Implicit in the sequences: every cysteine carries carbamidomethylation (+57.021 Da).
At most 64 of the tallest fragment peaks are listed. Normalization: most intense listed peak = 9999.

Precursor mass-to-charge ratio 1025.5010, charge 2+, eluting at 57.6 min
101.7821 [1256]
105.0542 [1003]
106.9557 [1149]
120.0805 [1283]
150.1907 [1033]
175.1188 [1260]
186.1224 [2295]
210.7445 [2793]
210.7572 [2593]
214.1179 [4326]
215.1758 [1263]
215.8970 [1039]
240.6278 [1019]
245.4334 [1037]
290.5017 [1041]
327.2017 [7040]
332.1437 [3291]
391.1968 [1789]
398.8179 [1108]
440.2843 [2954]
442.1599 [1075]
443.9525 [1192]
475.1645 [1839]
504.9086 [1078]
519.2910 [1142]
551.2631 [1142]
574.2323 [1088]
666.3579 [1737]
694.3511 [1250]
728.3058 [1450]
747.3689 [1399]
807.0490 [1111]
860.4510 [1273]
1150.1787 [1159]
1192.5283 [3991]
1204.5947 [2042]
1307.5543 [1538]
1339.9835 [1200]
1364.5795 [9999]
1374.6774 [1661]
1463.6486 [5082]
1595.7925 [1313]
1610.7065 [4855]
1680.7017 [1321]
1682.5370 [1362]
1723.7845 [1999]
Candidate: NVILFVGDGCDINTNTAAR
Reliability: secure
Could also be: nothing close
Modifications: only the fixed ones; Calculated mass: 2048.9949 Da; Precursor error: -3.7 ppm; Bonds covered: 10 of 18
Ions assigned: 1364.5795 y13; 327.2017 b3; 1463.6486 y14; 1610.7065 y15; 214.1179 b2; 1192.5283 y11; 440.2843 b4; 186.1224 a2; 1723.7845 y16; 1307.5543 y12; 747.3689 y7; 120.0805 imm. F; 860.4510 y8; 175.1188 y1

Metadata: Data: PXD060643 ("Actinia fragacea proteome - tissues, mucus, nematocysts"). The sample analysed here came from Actinia fragacea. The proteins were cleaved with trypsin. Run on Q Exactive HF.